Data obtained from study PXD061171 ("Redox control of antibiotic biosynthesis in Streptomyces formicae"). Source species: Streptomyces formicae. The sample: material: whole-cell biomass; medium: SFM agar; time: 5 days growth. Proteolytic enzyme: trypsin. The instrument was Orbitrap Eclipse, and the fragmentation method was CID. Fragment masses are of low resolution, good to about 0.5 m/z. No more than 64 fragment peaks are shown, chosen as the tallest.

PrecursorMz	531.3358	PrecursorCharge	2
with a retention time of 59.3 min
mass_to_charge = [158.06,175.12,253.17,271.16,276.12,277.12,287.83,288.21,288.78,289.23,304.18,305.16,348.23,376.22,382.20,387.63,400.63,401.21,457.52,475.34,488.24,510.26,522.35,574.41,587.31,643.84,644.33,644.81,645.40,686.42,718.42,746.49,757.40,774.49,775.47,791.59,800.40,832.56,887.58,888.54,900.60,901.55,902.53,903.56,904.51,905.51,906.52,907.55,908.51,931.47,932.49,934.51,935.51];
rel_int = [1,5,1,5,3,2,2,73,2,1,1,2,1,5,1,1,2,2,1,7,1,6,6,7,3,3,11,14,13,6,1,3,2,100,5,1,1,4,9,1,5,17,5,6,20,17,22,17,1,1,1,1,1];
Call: [TMTpro]-AVVAELR - confident, 99%
Modified residues: a TMTpro tag on the N-terminus; Chemical formula: C41[13C]7H85N11[15N]2O13; Error: +0.5 ppm; Share of listed intensity explained: 58%; Backbone bonds with an ion: 6 of 6; Residues the ladder does not order: none
Fragment annotation: [(175.12, "y1"), (271.16, "y2-NH3"), (288.21, "y2"), (376.22, "b1"), (475.34, "b2"), (522.35, "prec-H2O²⁺"), (574.41, "b3"), (587.31, "y5"), (645.40, "b4"), (686.42, "y6"), (746.49, "a5"), (774.49, "b5"), (775.47, "b5 iso1"), (887.58, "b6"), (888.54, "b6 iso1")]